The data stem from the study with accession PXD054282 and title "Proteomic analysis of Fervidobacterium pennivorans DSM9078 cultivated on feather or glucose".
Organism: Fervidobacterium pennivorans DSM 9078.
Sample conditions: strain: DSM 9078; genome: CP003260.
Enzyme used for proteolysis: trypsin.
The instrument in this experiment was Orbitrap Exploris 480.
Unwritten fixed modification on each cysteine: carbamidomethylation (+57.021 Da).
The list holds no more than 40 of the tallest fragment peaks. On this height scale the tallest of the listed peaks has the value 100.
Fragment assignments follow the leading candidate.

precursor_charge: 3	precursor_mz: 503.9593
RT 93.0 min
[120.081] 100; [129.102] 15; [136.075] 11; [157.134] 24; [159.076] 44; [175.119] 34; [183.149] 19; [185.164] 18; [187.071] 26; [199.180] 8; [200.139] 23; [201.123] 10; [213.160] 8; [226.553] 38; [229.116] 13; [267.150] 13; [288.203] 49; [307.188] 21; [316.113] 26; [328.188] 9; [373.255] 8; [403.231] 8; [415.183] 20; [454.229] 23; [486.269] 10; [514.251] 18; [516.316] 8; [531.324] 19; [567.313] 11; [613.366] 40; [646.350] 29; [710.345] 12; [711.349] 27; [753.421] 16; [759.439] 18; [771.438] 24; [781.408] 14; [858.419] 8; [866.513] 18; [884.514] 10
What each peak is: y1 at 175.119 | y6 at 646.350 | a2 at 157.134 | y5 at 531.324 | y7 at 759.439 | y3 at 373.255
Assignment: ALPLNEIIDSAVVR [90%]
Modified residues: none
Theoretical neutral mass: 1508.8562 Da
Precursor mass error: -0.1 ppm
Intensity explained: 15%
Bonds covered: 5 of 13
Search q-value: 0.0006
Protein's organism: Fervidobacterium pennivorans
Precursor neutral mass: 1508.856 Da
Stretches of unproven order: A1-I7, S10-A11